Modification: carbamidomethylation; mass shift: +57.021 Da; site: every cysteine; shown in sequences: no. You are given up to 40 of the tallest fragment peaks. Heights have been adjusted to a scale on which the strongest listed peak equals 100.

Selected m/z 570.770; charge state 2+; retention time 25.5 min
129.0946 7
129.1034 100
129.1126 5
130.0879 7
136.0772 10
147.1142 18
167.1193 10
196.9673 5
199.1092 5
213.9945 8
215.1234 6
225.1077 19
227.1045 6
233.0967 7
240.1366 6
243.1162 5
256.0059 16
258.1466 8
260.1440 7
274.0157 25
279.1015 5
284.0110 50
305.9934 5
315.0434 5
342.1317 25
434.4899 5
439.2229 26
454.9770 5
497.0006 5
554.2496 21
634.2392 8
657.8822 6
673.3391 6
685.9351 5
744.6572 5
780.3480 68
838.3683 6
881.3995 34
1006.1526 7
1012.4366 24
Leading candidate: KMTPEDYEK, very strong, 99%
Calculated mass: 1139.5169 Da | Explained intensity: 60% | Cleavages seen: 6 of 8 | Protein match: NmrA-like family domain-containing protein 1 (NMRAL1, Q9HBL8) | Organism: Homo sapiens | Observed mass: 1139.525 Da | Residues the ladder does not order: P4-E5, Y7-E8
Fragment matches:
mz,ion
129.1034,y1-H2O
130.0879,y1-NH3
136.0772,imm. Y
147.1142,y1
243.1162,b2-NH3
258.1466,y2-H2O
260.1440,b2
342.1317,int(PED)
439.2229,y3
554.2496,y4
634.2392,int(PEDYE)
780.3480,y6
881.3995,y7
1012.4366,y8

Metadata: The specimen is from Homo sapiens. Fragmentation = HCD.